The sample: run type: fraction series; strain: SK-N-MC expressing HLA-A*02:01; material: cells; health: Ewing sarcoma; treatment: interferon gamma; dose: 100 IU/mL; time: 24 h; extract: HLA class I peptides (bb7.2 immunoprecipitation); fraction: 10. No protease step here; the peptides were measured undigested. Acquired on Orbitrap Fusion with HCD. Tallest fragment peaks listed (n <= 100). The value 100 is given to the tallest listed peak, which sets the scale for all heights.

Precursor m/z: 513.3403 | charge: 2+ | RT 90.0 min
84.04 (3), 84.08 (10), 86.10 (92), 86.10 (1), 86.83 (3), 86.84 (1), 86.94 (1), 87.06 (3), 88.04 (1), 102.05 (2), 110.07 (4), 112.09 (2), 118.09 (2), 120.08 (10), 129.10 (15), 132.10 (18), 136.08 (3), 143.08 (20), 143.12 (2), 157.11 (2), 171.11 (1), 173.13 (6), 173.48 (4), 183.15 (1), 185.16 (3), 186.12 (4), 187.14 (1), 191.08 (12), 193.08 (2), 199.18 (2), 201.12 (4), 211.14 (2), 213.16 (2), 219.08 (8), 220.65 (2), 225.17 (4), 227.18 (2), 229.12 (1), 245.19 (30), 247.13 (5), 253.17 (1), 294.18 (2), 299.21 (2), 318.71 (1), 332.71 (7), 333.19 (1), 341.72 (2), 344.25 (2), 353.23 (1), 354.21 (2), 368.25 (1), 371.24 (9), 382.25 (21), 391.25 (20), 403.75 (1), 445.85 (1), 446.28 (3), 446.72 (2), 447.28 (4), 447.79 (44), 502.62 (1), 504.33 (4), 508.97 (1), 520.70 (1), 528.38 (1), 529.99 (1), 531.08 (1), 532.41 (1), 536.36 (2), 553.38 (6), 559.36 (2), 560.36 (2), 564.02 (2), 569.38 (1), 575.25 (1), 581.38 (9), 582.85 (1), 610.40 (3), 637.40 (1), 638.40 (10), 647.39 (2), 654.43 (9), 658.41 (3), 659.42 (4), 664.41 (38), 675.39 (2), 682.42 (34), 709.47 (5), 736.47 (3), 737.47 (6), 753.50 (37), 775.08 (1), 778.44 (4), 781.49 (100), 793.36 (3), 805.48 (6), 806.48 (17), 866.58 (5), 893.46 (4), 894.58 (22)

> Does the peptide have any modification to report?
No modifications to list.

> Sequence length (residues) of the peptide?
The peptide has 9 residues.

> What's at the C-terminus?
Leucine or isoleucine (L/I).

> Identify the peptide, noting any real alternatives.
RLTPLTVLL
Conf.: very high, 99%
Other possibilities: n/a

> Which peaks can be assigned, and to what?
- imm L/I, 86.10
- imm R-NH3, 112.09
- y1, 132.10
- int(TV-CO), 173.13
- int(PL-CO), 183.15
- int(VL-CO), 185.16
- int(TV), 201.12
- int(PL), 211.14
- int(VL), 213.16
- y2-H2O, 227.18
- y2, 245.19
- b2-NH3, 253.17
- b6-H2O 2+, 332.71
- b6 2+, 341.72
- y3, 344.25
- b3-H2O, 353.23
- b3-NH3, 354.21
- b3, 371.24
- b7-H2O 2+, 382.25
- b7 2+, 391.25
- b8 2+, 447.79
- precursor-H2O 2+, 504.33
- a5, 553.38
- b5, 581.38
- a6, 654.43
- b6-H2O, 664.41
- b6, 682.42
- a7, 753.50
- b7, 781.49
- a8, 866.58
- b8, 894.58

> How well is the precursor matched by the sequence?
Referenced to the computed m/z of 513.3395, the error is +1.5 ppm.

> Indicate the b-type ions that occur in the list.
b3, b5, b6, b7 and b8.

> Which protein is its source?
Bromodomain-containing protein 1 (BRD1, O95696), residues 563 to 571.